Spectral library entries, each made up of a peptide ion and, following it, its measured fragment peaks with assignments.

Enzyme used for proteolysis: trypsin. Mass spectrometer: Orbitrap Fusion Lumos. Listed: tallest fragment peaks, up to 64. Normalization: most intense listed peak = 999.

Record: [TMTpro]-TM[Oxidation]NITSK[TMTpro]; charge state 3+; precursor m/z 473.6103
110.071 535
222.158 48
225.098 173
226.816 260
226.832 83
230.170 170
233.187 38
268.147 91
294.693 431
305.215 196 whole tag
323.225 547
327.201 45
329.203 52
336.206 67
338.210 153
374.236 52
388.256 51
388.288 177
406.261 69 b1
433.261 54
450.777 100
451.320 999 y1
486.294 122
530.768 47
536.816 51
538.353 110 y2
550.816 150
553.299 110 b2
578.983 83
588.379 117
603.340 63 b3-CH4SO
608.328 314
632.900 85
637.847 89
639.402 192 y3
651.838 96
667.339 168 b3
707.361 50
745.534 45
772.902 29
789.904 30
790.417 102
817.465 40
893.433 54
981.475 46
1054.520 33
1059.532 65
1060.530 122
1061.535 143
1149.563 36
1156.040 30
1303.639 37
1424.705 36
1427.689 34
Reliability: 0.99

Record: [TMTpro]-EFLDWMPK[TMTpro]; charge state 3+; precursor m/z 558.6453
159.091 402 Imm-W
187.086 38
226.822 71
230.169 50
274.118 22 internal DW-CO
274.188 16
274.689 329 y2^2
284.102 19
290.132 13
302.113 18 internal DW
305.213 42 whole tag
319.209 12
388.288 42
391.246 13
406.260 13 a1
434.256 146 b1
450.315 18
451.319 318 y1
547.369 42
548.371 938 y2
553.328 23 a2
580.322 14
581.324 220 b2
666.411 24 a3
679.412 32 y3
694.408 121 b3
711.434 14
737.448 12
808.433 46
809.434 999 b4
866.457 38
878.452 24
951.522 10
967.516 92 a5
969.501 14
995.513 111 b5
997.494 16
Reliability: 0.99

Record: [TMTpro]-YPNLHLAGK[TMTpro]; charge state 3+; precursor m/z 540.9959
110.071 788 Imm-H
212.102 67 internal PN
223.155 86 internal LH-CO
226.816 119
226.832 31
230.169 82
234.123 14
248.193 14
251.149 104 internal LH
279.178 18
283.169 57
304.176 23
305.213 59 whole tag
323.223 20
325.186 28 internal PNL
340.188 57
351.218 17
364.233 20 internal LHL
388.287 29
396.733 26
415.263 90 y5^2
434.249 45
440.281 95 a1
442.750 89
451.263 185
451.319 98 y1
465.260 310 b5^2
468.276 710 b1
508.340 344 y2
521.804 75 b6^2
575.328 29 internal PNLHL
577.353 74 y8^2
578.374 49
579.377 918 y3
651.376 55 a3
658.884 25
672.393 14
678.369 54
679.371 830 b3
691.458 30
692.461 475 y4
696.405 35
730.419 30
732.423 55
732.926 65
733.429 74
764.460 320 a4
791.453 40
792.455 999 b4
829.519 87 y5
901.517 15 a5
929.512 50 b5
958.524 12
996.574 17
997.575 18
998.578 24
1113.637 18 b7
1153.697 14 y8
1294.709 12
1298.697 13
1306.712 23
1308.731 13
1310.731 32
1312.732 11
Reliability: 0.99

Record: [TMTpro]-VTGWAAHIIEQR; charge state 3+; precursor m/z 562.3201
110.071 493 Imm-H
159.091 216 Imm-W
175.119 216 y1
209.102 107 internal AH
223.155 93 internal HI-CO
226.818 241
230.170 72
251.150 68 internal HI
286.151 91 y2-NH3
303.177 370 y2
305.215 66 whole tag
322.187 59 internal AHI
323.225 133
351.711 45
360.722 80
374.719 81
376.288 49 a1
397.184 46
398.226 320 y6^2
404.282 239 b1
410.237 67
418.298 50
421.256 70
432.219 177 y3
433.746 60 y7^2
462.785 146
469.263 67 y8^2
500.286 103
505.332 123 b2
514.285 232 b7^2
519.328 92
545.303 758 y4
632.378 126
641.342 81 y11^2
647.349 89
658.387 999 y5
662.414 44
681.392 76
690.409 220
691.899 48
720.437 194 a4
748.430 347 b4
760.434 338
763.937 250
764.438 297
764.938 331
795.445 542 y6
818.465 67
819.467 438 b5
866.484 324 y7
889.504 77
890.504 579 b6
937.518 243 y8
1123.589 59 y9
1180.619 119 y10
1205.652 48
1206.655 77
1281.670 249 y11
1361.716 58
1369.745 125
1371.753 118
1373.750 173
1375.756 100
1401.749 46
Reliability: 0.99

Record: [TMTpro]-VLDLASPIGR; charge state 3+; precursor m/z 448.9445
120.081 40
157.097 41
175.119 86 y1
183.149 60
207.113 54
221.642 107 y4^2
226.812 59
226.827 186
227.039 26
230.170 27
232.140 90 y2
235.107 51
265.158 36 y5^2
305.213 55 whole tag
343.016 36
345.223 129 y3
359.065 28
360.028 29
361.024 234
363.022 198
376.288 74 a1
404.283 362 b1
424.265 28 y4-H2O
425.250 60 y4-NH3
431.086 27
442.276 458 y4
451.318 139
517.366 117 b2
529.307 355 y5
539.296 25
550.387 82
582.335 87 y6-H2O
600.344 219 y6
632.393 999 b3
654.336 26
663.471 37
745.479 174 b4
745.627 30
816.510 29 b5
1048.857 24
1235.206 21
Reliability: 0.99